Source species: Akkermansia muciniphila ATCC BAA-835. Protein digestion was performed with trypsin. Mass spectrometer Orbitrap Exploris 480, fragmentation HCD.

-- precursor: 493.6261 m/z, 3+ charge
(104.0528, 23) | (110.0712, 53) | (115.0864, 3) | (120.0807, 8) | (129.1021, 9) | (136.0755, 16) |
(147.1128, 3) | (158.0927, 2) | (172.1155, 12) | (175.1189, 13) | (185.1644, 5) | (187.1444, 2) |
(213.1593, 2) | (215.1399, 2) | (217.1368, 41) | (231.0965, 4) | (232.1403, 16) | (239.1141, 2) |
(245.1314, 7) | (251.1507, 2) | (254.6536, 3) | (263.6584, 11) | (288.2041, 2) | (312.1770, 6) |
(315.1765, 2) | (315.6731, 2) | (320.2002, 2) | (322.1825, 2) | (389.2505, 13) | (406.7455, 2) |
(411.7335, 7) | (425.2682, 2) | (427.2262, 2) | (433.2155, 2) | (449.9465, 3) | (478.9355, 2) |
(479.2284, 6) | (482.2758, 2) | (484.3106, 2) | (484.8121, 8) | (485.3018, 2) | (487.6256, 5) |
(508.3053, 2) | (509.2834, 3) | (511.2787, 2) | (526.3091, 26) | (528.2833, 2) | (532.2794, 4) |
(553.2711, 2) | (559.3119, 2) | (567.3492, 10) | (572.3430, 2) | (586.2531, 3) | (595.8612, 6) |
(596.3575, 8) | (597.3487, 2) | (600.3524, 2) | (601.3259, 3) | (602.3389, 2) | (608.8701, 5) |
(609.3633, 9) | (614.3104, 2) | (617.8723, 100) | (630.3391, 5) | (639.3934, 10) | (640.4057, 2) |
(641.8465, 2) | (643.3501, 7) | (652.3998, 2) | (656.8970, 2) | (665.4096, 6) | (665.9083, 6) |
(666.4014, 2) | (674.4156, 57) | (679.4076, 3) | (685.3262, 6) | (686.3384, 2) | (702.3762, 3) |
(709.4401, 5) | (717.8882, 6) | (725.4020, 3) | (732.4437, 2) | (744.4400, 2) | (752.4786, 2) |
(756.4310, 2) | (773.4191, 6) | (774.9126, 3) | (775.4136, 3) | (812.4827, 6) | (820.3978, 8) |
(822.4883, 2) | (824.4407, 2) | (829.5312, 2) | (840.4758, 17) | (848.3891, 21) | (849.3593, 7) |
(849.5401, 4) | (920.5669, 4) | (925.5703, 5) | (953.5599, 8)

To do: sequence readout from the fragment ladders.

Neutral precursor mass: 1477.856 Da, from m/z 493.6261 at charge 3+.

y-ion series, C-terminus onward, starting at 19.018 (water plus a proton):
y1 175.1189: +156.1011 = R
y2 288.2041: +113.0852 = L/I
y3 389.2505: +101.0464 = T
y4 526.3091: +137.0586 = H
y5 639.3934: +113.0843 = L/I
y6 752.4786: +113.0852 = L/I
y8 920.5669: +168.0883 = a gap (could be A + P, in either order)
From the last y ion to the whole peptide (MH+): 558.30 = an unread stretch

From the N-terminus, the b series, with one proton (1.007) as its origin:
b2 245.1314: +244.1241 = a gap (could be F + P, or L/I + M, in either order)
b? 630.3391: +385.2077 = an unread stretch
b? 840.4758: +210.1367 = a gap (could be L/I + P, in either order)
b? 953.5599: +113.0841 = L/I

The complement of y 920.5669 lies 314.17 from b 245.1314: a gap (could be K + W, in either order)
The complement of y 920.5669 lies 71.03 from b 630.3391: A
The complement of y 752.4786 lies 97.05 from b 630.3391: P

What the steps support is [244.1241][314.17]APLLHTLR; they leave the rest open. Each L may be isoleucine.

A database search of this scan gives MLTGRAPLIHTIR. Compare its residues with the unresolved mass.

244.1241: ML, 244.125 by calculation
314.17: TGR, 314.170 by calculation
Calculated mass 1477.855 Da; observed 1477.856 Da.

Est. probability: 0.99
Annotation: y1+ (175.1189), y2+ (288.2041), y3+ (389.2505), y4+ (526.3091), y4++ (263.6584), y5+ (639.3934), y5++ (320.2002), y6+ (752.4786), y7++ (425.2682), y8+ (920.5669), y10++ (567.3492), y11++ (617.8723), y12++ (674.4156), y12+++ (449.9465), b2+ (245.1314), b6+ (630.3391), b6++ (315.6731), b8+ (840.4758), b9+ (953.5599), y1-NH3+ (158.0927), y4-NH3+ (509.2834), y4-H2O++ (254.6536), y11-H2O++ (608.8701), y11-NH3++ (609.3633), y12-H2O++ (665.4096), b8-H2O++ (411.7335), a2+ (217.1368), a8+ (812.4827), a9+ (925.5703), precursor-H2O+++ (487.6256), internal LT-CO (187.1444), internal LT (215.1399), internal HT (239.1141), internal IH (251.1507), internal TGR (315.1765), M immonium (104.0528), H immonium (110.0712), y12-H2O++ iso1 (665.9083)